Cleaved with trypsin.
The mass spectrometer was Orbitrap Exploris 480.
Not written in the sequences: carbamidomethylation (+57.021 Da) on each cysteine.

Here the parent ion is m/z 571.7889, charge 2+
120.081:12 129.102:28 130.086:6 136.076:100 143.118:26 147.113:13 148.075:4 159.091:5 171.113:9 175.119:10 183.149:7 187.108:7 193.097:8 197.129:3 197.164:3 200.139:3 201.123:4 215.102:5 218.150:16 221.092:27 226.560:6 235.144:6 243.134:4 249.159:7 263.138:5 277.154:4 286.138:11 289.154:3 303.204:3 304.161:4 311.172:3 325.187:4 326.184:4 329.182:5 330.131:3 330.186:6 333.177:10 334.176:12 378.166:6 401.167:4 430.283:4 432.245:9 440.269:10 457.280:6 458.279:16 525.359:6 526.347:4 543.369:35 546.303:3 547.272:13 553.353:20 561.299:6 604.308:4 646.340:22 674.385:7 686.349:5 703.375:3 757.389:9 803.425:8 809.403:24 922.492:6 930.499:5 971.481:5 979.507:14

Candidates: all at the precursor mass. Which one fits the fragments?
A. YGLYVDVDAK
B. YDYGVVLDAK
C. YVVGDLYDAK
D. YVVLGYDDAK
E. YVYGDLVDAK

Option A.

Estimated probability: 99%
Peak assignments: imm(Y) = 136.076, y1-H2O = 129.102, b2 = 221.092, y7 = 809.403, y6 = 646.340, y2 = 218.150, y9 = 979.507, y5 = 547.272, y1 = 147.113, b3 = 334.176, y3 = 333.177, y4 = 432.245, a2 = 193.097, internal LY-CO = 249.159, internal VD-CO = 187.108, internal YVD = 378.166, y1-NH3 = 130.086, y8 = 922.492, internal YV-CO = 235.144, internal YV = 263.138, internal VD = 215.102, y2-NH3 = 201.123, internal LY = 277.154, internal DVDA = 401.167, internal DVD = 330.131, y2-H2O = 200.139
Probably co-isolated: GIDVAGYYGVK, charge 2, m/z 571.30; its peaks: b2 = 171.113, b3 = 286.138, y3 = 303.204, y6 = 686.349, y7 = 757.389, y9 = 971.481